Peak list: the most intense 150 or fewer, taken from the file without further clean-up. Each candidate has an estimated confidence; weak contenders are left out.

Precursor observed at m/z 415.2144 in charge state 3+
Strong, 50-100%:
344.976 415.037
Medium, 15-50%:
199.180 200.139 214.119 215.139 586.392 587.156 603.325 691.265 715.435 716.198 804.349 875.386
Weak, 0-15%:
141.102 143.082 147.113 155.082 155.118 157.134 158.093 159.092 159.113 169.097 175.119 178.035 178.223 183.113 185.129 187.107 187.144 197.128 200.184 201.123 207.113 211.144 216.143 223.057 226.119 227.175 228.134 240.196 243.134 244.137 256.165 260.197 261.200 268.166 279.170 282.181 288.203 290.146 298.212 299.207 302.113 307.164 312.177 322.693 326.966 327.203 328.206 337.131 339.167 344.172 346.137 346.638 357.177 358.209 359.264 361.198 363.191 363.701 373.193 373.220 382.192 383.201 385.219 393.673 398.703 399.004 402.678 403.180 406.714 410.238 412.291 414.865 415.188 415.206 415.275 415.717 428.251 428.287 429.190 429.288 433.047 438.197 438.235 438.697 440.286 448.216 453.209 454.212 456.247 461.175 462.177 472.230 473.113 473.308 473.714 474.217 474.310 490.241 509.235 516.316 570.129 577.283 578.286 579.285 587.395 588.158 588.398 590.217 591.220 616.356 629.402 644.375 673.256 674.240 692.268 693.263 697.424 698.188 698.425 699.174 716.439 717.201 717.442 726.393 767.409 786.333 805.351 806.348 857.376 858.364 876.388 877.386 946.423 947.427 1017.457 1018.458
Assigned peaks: {"175.119": "y1 +R", "312.177": "y2 +H", "461.175": "y3 +C[+45.9877]", "590.217": "y4 +E", "691.265": "y5 +T", "346.137": "y5²⁺", "804.349": "y6 +L", "402.678": "y6²⁺", "875.386": "y7 +A", "438.197": "y7²⁺", "946.423": "y8 +A", "473.714": "y8²⁺", "1017.457": "y9 +A", "509.235": "y9²⁺", "227.175": "b2 +IL", "298.212": "b3 +A", "440.286": "b5 +AA", "158.093": "y1-NH3", "673.256": "y5-H2O", "674.240": "y5-NH3", "337.131": "y5-H2O²⁺", "786.333": "y6-H2O", "393.673": "y6-H2O²⁺", "857.376": "y7-H2O", "858.364": "y7-NH3", "429.190": "y7-H2O²⁺", "199.180": "a2", "412.291": "a5", "214.119": "AAA internal", "256.165": "LAA internal", "327.203": "LAAA internal", "200.184": "a2 M+1", "328.206": "LAAA internal M+1", "346.638": "y5²⁺ M+1", "403.180": "y6²⁺ M+1", "438.697": "y7²⁺ M+1", "462.177": "y3 M+1", "474.217": "y8²⁺ M+1", "591.220": "y4 M+1", "692.268": "y5 M+1", "805.351": "y6 M+1", "806.348": "y6 M+2", "876.388": "y7 M+1", "877.386": "y7 M+2", "947.427": "y8 M+1", "1018.458": "y9 M+1"}
Interpretation: ILAAALTEC[+45.9877]HR [99%]
Mods: methylthio (MMTS) blocking on C9
Theoretical neutral mass: 1242.6213 Da
Mass error: +0.1 ppm
Explained intensity: 29%
Protein: Ran GTPase-activating protein 1 (Rangap1, P46061)
Neutral mass: 1242.621 Da
Residues whose order the peaks leave open: none

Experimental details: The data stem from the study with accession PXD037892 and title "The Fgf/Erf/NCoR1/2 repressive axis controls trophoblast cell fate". Organism(s): Mus musculus. Experimental condition: strain: TSGFP trophoblast stem cell line; material: trophoblast stem cells; genotype: Tbl1x-3xFlag overexpression; treatment: PD0325901; dose: 3 µM; extract: anti-FLAG co-immunoprecipitation of nuclear extract, on-bead digest; method: Orbitrap Fusion Lumos. The peptides result from digestion with trypsin. Method used for fragmentation: HCD.